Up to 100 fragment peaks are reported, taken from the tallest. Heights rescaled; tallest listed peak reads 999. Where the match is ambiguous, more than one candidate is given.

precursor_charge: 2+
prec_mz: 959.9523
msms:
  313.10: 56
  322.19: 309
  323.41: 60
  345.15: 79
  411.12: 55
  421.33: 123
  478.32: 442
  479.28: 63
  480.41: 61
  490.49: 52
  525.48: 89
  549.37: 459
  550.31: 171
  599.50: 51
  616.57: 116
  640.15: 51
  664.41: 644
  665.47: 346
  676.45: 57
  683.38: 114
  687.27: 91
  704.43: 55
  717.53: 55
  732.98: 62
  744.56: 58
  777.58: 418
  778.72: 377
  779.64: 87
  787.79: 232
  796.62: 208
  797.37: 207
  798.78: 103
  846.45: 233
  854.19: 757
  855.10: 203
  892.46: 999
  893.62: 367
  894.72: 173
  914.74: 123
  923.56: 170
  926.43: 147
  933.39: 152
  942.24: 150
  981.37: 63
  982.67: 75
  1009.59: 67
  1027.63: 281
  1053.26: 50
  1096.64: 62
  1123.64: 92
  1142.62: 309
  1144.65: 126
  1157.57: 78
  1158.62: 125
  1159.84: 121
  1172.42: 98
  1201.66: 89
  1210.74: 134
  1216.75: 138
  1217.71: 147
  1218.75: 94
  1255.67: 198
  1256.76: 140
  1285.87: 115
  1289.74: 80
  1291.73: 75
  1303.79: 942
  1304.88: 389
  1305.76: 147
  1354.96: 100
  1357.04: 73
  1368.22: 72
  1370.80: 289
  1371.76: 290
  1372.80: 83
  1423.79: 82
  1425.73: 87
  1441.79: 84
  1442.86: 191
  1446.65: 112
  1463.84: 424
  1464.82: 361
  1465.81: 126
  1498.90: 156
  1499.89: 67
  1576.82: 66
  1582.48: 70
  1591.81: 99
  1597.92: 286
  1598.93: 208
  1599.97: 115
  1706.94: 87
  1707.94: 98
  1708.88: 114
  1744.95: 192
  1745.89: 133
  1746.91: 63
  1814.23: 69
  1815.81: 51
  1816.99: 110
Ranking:
- IVDQC[Carbamidomethyl]SN[Ammonia-loss]GGLDLDAGVFR: more likely than not
Annotation:
mz,ion
322.19,y2
421.33,y3
478.32,y4
479.28,y4 13C
549.37,y5
550.31,y5 13C
599.50,b5-NH3
616.57,b5
664.41,y6
665.47,y6 13C
777.58,y7
796.62,y15^2
854.19,y16^2
892.46,y8
893.62,y8 13C
1009.59,b10-H2O
1027.63,b10
1142.62,b11
1216.75,y12
1255.67,b12
1256.76,b12 13C
1303.79,y13
1304.88,y13 13C
1370.80,b13
1371.76,b13 13C
1423.79,b14-H2O
1441.79,b14
1463.84,y14
1464.82,y14 13C
1498.90,b15
1499.89,b15 13C
1591.81,y15
1597.92,b16
1598.93,b16 13C
1706.94,y16
1707.94,y16 13C
1744.95,b17
1745.89,b17 13C

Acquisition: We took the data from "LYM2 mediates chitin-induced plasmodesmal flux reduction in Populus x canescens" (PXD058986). The sample was obtained from Populus tremula x Populus alba. The study asks whether poplar LYM2 paralogs and PcLYM2-2 splice variants are made as proteins and bind chitin. Leaf protein extracts of soil-grown grey poplar were enriched on chitin magnetic beads, and the pull-downs were separated by SDS-PAGE, digested in-gel and analysed by LC-MS/MS; there is no control group. Sample details: strain: INRA 717-1B4; material: leaf; extract: chitin bead affinity pull-down, SDS-PAGE gel slice in-gel tryptic digest. The protein sample was treated with trypsin for digestion. Note that the instrument was LTQ Orbitrap Velos. Fragments were measured at unit resolution, so match them within 0.5 m/z.